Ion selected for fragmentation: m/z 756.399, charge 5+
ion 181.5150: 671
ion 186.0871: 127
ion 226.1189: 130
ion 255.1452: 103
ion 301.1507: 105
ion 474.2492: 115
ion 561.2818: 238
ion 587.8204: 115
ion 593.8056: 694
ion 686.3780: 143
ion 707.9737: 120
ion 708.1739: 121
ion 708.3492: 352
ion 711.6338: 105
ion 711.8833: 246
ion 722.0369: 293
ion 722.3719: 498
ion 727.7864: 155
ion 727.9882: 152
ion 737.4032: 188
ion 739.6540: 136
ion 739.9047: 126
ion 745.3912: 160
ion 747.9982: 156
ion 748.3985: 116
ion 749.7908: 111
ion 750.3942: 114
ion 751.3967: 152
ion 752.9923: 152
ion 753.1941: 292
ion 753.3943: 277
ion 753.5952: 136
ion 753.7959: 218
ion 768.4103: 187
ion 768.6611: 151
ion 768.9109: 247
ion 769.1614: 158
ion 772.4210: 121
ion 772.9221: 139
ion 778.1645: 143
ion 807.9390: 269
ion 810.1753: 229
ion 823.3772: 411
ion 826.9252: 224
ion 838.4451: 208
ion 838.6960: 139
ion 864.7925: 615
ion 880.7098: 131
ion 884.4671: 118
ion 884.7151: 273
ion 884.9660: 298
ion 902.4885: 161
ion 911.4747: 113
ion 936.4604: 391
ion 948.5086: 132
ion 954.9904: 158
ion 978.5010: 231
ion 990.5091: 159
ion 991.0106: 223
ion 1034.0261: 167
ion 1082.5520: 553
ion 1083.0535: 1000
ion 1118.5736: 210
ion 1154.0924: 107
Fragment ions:
- 474.2492: y4+
- 561.2818: y5+
- 708.3492: y6+
- 823.3772: y7+
- 936.4604: y8+
- 593.8056: y10++
- 911.4747: y16++
- 954.9904: y17++
- 990.5091: y18++
- 1034.0261: y19++
- 1082.5520: y20++
- 722.0369: y20+++
- 301.1507: b4+
- 587.8204: b11++
- 772.4210: b15++
- 807.9390: b16++
- 864.7925: b26+++
- 902.4885: b27+++
- 255.1452: y2-NH3+
- 226.1189: b3-H2O+
- 752.9923: precursor-NH3^5
- 722.3719: y20+++ 13C
- 753.1941: precursor-NH3^5 13C
- 753.3943: precursor-NH3^5 13C2
- 753.5952: precursor-NH3^5 13C3
- 772.9221: b15++ 13C
- 991.0106: y18++ 13C
- 1083.0535: y20++ 13C
Suggested sequence: GSVGQLELRPHLNAAAPSASGLPRPDLHLDFSAMPR - 0.90
Modified residues: none | Matched intensity: 55% | Organism: Chlamydomonas reinhardtii | Observed mass: 3776.959 Da | Order not fixed by the main ion series: G1-G4, Q5-H11, L12-A15, G21-D26, A33-R36

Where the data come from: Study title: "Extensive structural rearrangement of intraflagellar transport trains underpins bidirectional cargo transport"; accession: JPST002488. Origin (species): Chlamydomonas reinhardtii. Conditions of this sample: strain: CC-4422 (dhc1b-3, mt+); genotype: dhc1b-3 temperature-sensitive dynein-2 heavy chain mutant; material: cilia; treatment: 34 °C for 10 hours, in situ DSSO cross-linking; medium: Tris-acetate-phosphate (TAP); extract: DSSO cross-linked peptides, size exclusion chromatography fraction; fraction: SEC B2. The digest was prepared with trypsin. Which instrument? Orbitrap Eclipse.